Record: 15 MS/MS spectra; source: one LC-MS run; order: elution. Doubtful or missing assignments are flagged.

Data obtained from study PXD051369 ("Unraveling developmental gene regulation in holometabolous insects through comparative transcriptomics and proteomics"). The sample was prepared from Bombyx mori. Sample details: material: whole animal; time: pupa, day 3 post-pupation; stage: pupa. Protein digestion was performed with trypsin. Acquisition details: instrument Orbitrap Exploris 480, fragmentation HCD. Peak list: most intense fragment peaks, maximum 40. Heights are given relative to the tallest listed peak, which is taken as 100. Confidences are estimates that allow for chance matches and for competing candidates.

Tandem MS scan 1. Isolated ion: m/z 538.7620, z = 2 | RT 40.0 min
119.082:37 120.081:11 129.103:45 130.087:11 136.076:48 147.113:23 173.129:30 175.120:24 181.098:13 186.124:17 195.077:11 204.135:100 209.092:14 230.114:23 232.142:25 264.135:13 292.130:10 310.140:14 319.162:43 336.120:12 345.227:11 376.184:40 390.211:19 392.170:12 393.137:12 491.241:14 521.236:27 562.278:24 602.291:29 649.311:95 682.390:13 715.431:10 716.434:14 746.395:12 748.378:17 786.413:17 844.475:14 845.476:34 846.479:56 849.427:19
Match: EPTVSAVC[Carbamidomethyl]GR at M+1
How sure: 0.90
Neutral mass: 1075.509 Da (M+1 peak)
Matched peaks:
ion	m/z
y1	175.12
y2	232.14
y3	392.17
y4	491.24
y5	562.28
y6	649.31
y7	748.38
y8	849.43
b2-H2O	209.09
b3-H2O	310.14

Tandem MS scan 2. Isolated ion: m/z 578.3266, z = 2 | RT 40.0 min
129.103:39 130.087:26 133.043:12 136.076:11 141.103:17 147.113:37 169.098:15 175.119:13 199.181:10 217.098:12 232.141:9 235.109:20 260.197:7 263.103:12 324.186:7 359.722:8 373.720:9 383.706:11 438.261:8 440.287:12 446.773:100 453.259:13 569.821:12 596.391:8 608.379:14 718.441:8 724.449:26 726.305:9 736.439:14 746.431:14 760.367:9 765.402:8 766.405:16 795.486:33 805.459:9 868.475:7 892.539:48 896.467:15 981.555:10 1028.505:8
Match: FDPAQRPPVK at M+1
How sure: 0.90
Taxon: Bombyx mori
Neutral mass: 1154.639 Da (M+1 peak)
Matched peaks:
ion	m/z
y1	147.11
y4	440.29
y5	596.39
y6	724.45
y7	795.49
y8	892.54
y8²⁺	446.77
b2	263.10
y1-H2O	129.10
y1-NH3	130.09
y8-NH3²⁺	438.26
a2	235.11
int. PA-CO	141.10
int. PA	169.10
int. PAQR	453.26

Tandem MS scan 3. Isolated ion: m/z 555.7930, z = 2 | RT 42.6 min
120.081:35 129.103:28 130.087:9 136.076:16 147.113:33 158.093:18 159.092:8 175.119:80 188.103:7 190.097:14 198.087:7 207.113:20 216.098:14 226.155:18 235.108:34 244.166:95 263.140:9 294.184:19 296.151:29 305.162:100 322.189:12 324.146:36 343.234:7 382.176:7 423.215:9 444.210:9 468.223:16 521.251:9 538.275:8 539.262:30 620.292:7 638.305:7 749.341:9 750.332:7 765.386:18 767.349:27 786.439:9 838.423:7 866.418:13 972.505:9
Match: HWVNTEVPK at M+1
How sure: 0.99
Neutral mass: 1109.571 Da (M+1 peak)
Matched peaks:
ion	m/z
y1	147.11
y2	244.17
y3	343.23
y7	786.44
b2	324.15
b3	423.22
b5	638.31
b6	767.35
b7	866.42
y1-H2O	129.10
y1-NH3	130.09
y2-H2O	226.16
b5-H2O	620.29
b6-H2O	749.34
a2	296.15
a7	838.42
int. VNTE	444.21
W immonium	159.09

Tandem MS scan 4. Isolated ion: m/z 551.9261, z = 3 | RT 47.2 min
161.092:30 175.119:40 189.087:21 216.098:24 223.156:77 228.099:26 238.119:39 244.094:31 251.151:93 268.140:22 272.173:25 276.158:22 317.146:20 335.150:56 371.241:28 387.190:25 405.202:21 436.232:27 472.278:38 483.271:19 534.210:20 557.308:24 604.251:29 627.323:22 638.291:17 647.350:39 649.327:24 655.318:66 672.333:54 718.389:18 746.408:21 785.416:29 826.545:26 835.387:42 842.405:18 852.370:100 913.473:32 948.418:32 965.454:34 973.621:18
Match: QRPGSEYGEMIEEK at M+1
How sure: 0.90
Taxon: Bombyx mori
Neutral mass: 1652.756 Da (M+1 peak)
Matched peaks:
ion	m/z
y2	276.16
y3	405.20
y5	649.33
y7	835.39
b6	655.32
y3-H2O	387.19
b2-NH3	268.14
b6-NH3	638.29
a6	627.32

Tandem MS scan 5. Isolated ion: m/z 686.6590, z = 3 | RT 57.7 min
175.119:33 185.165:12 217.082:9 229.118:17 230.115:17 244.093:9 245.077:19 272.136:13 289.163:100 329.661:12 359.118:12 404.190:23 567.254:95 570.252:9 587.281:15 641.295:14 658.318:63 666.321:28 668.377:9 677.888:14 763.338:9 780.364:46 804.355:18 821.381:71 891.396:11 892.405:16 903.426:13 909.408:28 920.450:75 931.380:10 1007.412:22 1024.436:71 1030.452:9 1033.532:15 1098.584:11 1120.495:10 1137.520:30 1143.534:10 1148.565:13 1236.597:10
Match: KTENNAYVIDENVYDNR at M+1
How sure: 0.99
Taxon: Bombyx mori
Neutral mass: 2056.955 Da (M+1 peak)
Matched peaks:
ion	m/z
y1	175.12
y2	289.16
y3	404.19
y4	567.25
y5	666.32
y6	780.36
y7	909.41
y8	1024.44
y9	1137.52
y10	1236.60
b5	587.28
b6	658.32
b6²⁺	329.66
b7	821.38
b8	920.45
b9	1033.53
b10	1148.57
y2-NH3	272.14
y6-NH3	763.34
y7-H2O	891.40
y8-NH3	1007.41
y9-NH3	1120.50
b5-NH3	570.25
b6-NH3	641.30
b7-NH3	804.36
b8-NH3	903.43
int. DE-CO	217.08
int. ID	229.12
int. EN	244.09
int. DE	245.08
int. DEN	359.12
y7-H2O iso1	892.41

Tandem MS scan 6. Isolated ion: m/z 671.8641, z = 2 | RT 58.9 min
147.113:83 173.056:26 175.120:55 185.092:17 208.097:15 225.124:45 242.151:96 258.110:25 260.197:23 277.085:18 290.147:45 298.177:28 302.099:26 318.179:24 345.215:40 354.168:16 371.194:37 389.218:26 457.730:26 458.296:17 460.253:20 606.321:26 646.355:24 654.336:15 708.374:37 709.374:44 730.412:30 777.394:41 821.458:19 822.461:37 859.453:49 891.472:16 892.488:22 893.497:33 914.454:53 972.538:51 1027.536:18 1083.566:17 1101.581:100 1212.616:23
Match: LQELENEQVIK
How sure: 0.99
Error: -0.3 ppm
Taxon: Bombyx mori
Neutral mass: 1341.714 Da
Matched peaks:
ion	m/z
y1	147.11
y2	260.20
y6	730.41
y7	859.45
y8	972.54
y9	1101.58
b2	242.15
b3	371.19
y9-H2O	1083.57
y10-NH3	1212.62
y10-H2O²⁺	606.32
b2-NH3	225.12
b3-NH3	354.17
int. QE	258.11

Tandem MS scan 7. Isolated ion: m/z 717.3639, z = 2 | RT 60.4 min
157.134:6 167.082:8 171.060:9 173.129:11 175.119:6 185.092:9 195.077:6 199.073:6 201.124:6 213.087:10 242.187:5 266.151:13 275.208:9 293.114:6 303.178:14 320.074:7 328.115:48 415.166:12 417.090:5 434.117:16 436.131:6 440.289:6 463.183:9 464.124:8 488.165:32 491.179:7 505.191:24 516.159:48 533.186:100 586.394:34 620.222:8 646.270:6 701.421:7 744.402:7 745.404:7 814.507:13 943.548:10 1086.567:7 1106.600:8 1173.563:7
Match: TVM[Oxidation]N[Deamidated]NINVLDQR
How sure: 0.35
Close rivals: TVM[Oxidation]NNINVLDQR at M+1 (prob. 0.10); TVM[Oxidation]NN[Deamidated]INVLDQR (prob. 0.05)
Either deamidation, or the instrument picked a heavier isotope.
Neutral mass: 1432.713 Da
Matched peaks (best match):
ion	m/z
y1	175.12
y2	303.18
y6	744.40
b2	201.12
b4	463.18
a2	173.13

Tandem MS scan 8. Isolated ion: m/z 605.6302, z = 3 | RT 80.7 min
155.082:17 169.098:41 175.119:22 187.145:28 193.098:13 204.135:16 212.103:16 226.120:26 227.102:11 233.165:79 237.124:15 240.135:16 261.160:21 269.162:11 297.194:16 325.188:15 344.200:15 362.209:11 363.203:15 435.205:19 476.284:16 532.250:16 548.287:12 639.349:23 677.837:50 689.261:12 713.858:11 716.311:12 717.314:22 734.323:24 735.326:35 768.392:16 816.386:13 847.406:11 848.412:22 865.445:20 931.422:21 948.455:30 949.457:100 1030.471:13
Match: YGPAAPGGIVDHMIC[Carbamidomethyl]AGK at M+1
How sure: 0.90
Taxon: Bombyx mori
Neutral mass: 1813.869 Da (M+1 peak)
Matched peaks:
ion	m/z
y2	204.14
y4	435.21
y5	548.29
y7	816.39
y8	931.42
y9	1030.47
y13²⁺	677.84
a2	193.10

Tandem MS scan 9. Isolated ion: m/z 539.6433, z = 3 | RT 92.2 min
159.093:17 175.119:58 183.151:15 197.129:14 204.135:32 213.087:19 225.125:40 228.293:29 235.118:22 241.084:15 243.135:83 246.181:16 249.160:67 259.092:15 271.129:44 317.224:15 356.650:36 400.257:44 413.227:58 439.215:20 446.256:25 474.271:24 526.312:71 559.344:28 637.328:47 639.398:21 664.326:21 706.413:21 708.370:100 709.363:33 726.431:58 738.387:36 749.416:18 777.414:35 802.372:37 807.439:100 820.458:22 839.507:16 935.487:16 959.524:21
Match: GLMHPQLLSILTHR at M+1
How sure: 0.99
Neutral mass: 1615.908 Da (M+1 peak)
Matched peaks:
ion	m/z
y1	175.12
y3	413.23
y4	526.31
y5	639.40
y6	726.43
y7	839.51
b4	439.22
b6	664.33
b7	777.41
b9-H2O	959.52
a7	749.42

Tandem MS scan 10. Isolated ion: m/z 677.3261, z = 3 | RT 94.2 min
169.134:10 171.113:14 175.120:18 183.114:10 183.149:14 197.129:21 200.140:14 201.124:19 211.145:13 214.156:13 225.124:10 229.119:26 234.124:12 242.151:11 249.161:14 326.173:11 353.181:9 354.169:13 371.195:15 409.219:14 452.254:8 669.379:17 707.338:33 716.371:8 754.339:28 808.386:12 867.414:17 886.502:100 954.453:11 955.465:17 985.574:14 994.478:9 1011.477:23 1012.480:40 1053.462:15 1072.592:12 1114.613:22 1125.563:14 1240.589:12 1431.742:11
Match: LYDSSSDVIELTPSNFDK
How sure: 0.60
Neutral mass: 2028.956 Da
Matched peaks:
ion	m/z
y6	707.34
y6²⁺	354.17
y7	808.39
a2	249.16

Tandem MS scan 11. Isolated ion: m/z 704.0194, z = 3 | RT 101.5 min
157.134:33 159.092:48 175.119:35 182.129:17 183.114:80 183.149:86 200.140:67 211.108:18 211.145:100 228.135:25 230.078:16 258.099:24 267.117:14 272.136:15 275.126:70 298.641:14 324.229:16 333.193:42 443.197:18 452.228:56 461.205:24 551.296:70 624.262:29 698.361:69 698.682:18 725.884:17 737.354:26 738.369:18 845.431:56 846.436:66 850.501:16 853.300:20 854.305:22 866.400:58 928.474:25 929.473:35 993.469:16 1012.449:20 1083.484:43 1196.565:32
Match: AININFGYAAAHDGVC[Carbamidomethyl]FLR at M+1
How sure: 0.30
Neutral mass: 2109.036 Da (M+1 peak)
Matched peaks:
ion	m/z
y1	175.12
a2	157.13

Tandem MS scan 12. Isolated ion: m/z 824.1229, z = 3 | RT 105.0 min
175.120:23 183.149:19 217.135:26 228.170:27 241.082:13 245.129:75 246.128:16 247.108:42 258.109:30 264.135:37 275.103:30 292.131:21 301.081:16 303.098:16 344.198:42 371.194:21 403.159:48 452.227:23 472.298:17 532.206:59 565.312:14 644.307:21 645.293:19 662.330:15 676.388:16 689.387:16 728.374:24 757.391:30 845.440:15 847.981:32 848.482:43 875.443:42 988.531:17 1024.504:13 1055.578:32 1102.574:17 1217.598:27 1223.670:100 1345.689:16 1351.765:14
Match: QYQELIPFVKPAPIDVEAAAAAK at M+1
How sure: 0.90
Neutral mass: 2469.347 Da (M+1 peak)
Matched peaks:
ion	m/z
y9	845.44
y11	1055.58
y13	1223.67
y14	1351.77
y14²⁺	676.39
y17²⁺	847.98
b2	292.13
b2-NH3	275.10
b3-NH3	403.16
b4-NH3	532.21
b5-H2O	644.31
b5-NH3	645.29
b6-H2O	757.39
a2	264.14
int. PF-CO	217.14
int. VK	228.17
int. PF	245.13
int. QE	258.11
int. PFV	344.20
int. QEL	371.19
int. PFVK	472.30
y17²⁺ iso1	848.48

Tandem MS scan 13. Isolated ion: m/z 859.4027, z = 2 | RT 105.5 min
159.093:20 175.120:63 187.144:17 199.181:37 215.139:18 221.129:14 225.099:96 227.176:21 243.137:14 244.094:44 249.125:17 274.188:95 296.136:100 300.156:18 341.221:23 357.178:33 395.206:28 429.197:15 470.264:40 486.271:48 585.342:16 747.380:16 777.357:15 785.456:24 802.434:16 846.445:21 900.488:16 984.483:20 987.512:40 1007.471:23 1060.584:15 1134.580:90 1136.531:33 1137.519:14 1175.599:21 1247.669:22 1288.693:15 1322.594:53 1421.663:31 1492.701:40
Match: SHAVWEMVMNELDR at M+1
How sure: 0.90
Neutral mass: 1716.791 Da (M+1 peak)
Matched peaks:
ion	m/z
y1	175.12
y6	777.36
y8	1007.47
y10	1322.59
y11	1421.66
y12	1492.70
b2	225.10
b3	296.14
b4	395.21
int. NEL	357.18
W immonium	159.09

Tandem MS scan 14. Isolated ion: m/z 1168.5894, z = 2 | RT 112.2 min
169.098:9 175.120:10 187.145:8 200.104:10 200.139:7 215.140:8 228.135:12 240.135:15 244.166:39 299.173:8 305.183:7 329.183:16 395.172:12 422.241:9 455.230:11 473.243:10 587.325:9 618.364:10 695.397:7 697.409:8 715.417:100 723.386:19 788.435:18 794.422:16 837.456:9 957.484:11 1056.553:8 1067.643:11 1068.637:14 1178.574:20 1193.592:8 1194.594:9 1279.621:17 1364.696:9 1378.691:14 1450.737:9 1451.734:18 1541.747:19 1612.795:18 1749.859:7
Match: TINIAIAEDEDFVDPWTVTGK at M+2
How sure: 0.50
Close rivals: AGALNTENLSAVDMNELFSIPK at M+2 (prob. 0.15)
More than one sequence is compatible with the scan.
Neutral mass: 2335.164 Da (M+2 peak)
Matched peaks (best match):
ion	m/z
y3	305.18
y7	788.44
b2	215.14
b3	329.18
a2	187.15

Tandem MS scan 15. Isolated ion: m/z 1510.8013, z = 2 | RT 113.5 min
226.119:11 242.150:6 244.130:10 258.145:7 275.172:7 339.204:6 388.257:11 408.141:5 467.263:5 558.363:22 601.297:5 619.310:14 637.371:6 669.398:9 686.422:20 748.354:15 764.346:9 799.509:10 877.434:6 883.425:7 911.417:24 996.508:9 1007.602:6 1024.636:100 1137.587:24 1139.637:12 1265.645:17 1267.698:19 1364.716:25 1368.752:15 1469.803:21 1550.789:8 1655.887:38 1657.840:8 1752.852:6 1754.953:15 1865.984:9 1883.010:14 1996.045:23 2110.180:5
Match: FLDKDEYIIQVWTTGADPQIQGLLQK at M+1
How sure: 0.99
Neutral mass: 3019.588 Da (M+1 peak)
Matched peaks:
ion	m/z
y2	275.17
y3	388.26
y5	558.36
y6	686.42
y7	799.51
y10	1139.64
y12	1267.70
y13	1368.75
y14	1469.80
y15	1655.89
y16	1754.95
y17	1883.01
b5	619.31
b6	748.35
b7	911.42
b9	1137.59
b10	1265.65
b11	1364.72
b12	1550.79
y2-NH3	258.15
y6-NH3	669.40
y17-NH3	1865.98
b5-H2O	601.30
a7	883.43
int. PQ	226.12
int. IQ	242.15
int. DK	244.13
int. PQI	339.20
int. DEY	408.14
int. PQIQ	467.26
int. PQIQGL	637.37